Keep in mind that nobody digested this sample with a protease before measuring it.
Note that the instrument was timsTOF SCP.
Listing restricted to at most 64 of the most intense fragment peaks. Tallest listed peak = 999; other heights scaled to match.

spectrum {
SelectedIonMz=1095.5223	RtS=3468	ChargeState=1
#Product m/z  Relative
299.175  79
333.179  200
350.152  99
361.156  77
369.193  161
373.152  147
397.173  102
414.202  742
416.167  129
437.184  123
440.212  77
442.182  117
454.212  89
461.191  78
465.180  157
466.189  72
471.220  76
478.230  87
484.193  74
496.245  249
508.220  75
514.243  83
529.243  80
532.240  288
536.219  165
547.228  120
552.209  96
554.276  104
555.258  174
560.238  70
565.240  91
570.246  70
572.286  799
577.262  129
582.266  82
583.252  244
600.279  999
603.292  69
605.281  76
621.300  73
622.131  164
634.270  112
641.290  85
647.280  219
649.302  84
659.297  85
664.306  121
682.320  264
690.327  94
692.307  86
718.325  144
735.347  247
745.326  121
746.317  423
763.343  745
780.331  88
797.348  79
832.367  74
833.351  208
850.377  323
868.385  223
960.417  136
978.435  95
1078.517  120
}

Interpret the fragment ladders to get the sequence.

Precursor record: m/z 1095.5223 | charge 1+ | neutral mass 1094.515 Da.

y ladder, starting at 19.018 for water plus a proton, read from the C-terminus:
y 333.179: +314.161 = a gap consistent with K + W
y 496.245: +163.066 = Y
y 682.320: +186.075 = W
y 797.348: +115.028 = D
y 868.385: +71.037 = A
The last y ion falls 227.14 short of MH+, which corresponds to a gap consistent with A + R, or L/I + N, or Q + V

b ladder, read from the N-terminal end, beginning with a proton (1.007):
b 299.175: +298.168 = a stretch of undetermined residues
b 414.202: +115.027 = D
b 600.279: +186.077 = W
b 763.343: +163.064 = Y
b 850.377: +87.034 = S
b 978.435: +128.058 = Q
(MH+ - H2O) less the final b ion: 99.08 = V

That gives [gap 227.14]ADWYSQV; these steps do not settle the rest.

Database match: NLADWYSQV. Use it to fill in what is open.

NL weighs 227.127, for the gap of 227.14.
Whole peptide: calculated 1094.503 Da, measured 1094.515.

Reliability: 99%
Fragment annotation: 299.175 b3 | 333.179 y3 | 350.152 internal-WY | 373.152 internal-ADW | 397.173 b4-NH3 | 414.202 b4 | 437.184 internal-WYS | 465.180 internal-DWY | 466.189 internal-DWY isotope | 478.230 y4-H2O | 496.245 y4 | 536.219 internal-ADWY | 552.209 internal-DWYS | 565.240 internal-WYSQ | 572.286 a5 | 582.266 b5-H2O | 583.252 b5-NH3 | 600.279 b5 | 664.306 y5-H2O | 682.320 y5 | 735.347 a6 | 745.326 b6-H2O | 746.317 b6-NH3 | 763.343 b6 | 780.331 y6-NH3 | 797.348 y6 | 832.367 b7-H2O | 833.351 b7-NH3 | 850.377 b7 | 868.385 y7 | 960.417 b8-H2O | 978.435 b8